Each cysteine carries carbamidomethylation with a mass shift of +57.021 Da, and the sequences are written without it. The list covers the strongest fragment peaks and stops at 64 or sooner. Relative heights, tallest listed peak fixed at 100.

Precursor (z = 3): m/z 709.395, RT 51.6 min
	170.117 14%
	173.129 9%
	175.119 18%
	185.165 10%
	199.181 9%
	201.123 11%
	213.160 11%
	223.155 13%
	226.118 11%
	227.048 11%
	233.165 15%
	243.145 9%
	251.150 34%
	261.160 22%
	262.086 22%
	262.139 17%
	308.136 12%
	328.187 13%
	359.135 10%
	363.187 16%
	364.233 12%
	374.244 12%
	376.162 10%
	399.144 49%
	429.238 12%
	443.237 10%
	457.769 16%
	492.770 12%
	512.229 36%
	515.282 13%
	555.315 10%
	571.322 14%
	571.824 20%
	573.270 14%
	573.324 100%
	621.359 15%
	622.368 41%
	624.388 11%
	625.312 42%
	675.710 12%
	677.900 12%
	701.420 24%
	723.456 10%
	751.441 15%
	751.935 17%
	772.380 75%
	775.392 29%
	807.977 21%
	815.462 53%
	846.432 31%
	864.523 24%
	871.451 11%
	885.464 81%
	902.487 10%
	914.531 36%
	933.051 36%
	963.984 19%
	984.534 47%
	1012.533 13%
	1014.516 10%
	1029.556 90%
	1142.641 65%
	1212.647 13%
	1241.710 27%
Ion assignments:
y2+ +DK: 262.14
y3+ +T: 363.19
y5+ +PL: 573.32
y6+ +K: 701.42
y7+ +N: 815.46
y8+ +V: 914.53
y8++: 457.77
y9+ +D: 1029.56
y9++: 515.28
y10+ +L: 1142.64
y10++: 571.82
y11+ +V: 1241.71
y11++: 621.36
y12++ +I: 677.90
y13++ +F: 751.44
y14++ +I: 807.98
y15++ +L: 864.52
y16++ +H: 933.05
y16+++: 622.37
y17+++ +C: 675.71
b2+ +TC: 262.09
b3+ +H: 399.14
b4+ +L: 512.23
b5+ +I: 625.31
b6+ +F: 772.38
b7+ +I: 885.46
b7++: 443.24
b8+ +V: 984.53
b8++: 492.77
b10+ +LD: 1212.65
y5-H2O+: 555.32
y9-NH3+: 1012.53
internal-IV-CO: 185.17
internal-IV: 213.16
internal-HL-CO: 223.16
internal-IF-CO: 233.17
internal-NK: 243.15
internal-HL: 251.15
internal-IF: 261.16
internal-VLD: 328.19
internal-HLI: 364.23
internal-LIF: 374.24
Leading candidate: TCHLIFIVLDVNKPLTDK, 99%
Mods: only the fixed ones
Molecular formula: C97H160N24O27S
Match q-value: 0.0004
Observed mass: 2125.163 Da

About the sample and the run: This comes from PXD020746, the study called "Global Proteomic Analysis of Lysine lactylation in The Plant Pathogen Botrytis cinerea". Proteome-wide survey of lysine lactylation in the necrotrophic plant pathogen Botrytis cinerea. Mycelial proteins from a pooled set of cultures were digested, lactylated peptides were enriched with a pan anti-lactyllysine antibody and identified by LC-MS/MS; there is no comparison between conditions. Experimental condition: organism: Botrytis cinerea; strain: B05.10; material: mycelium; genotype: wild type; medium: YEPD; extract: anti-lactyllysine enriched tryptic peptides. The proteins had been digested by trypsin. Instrument: Q Exactive HF, HCD.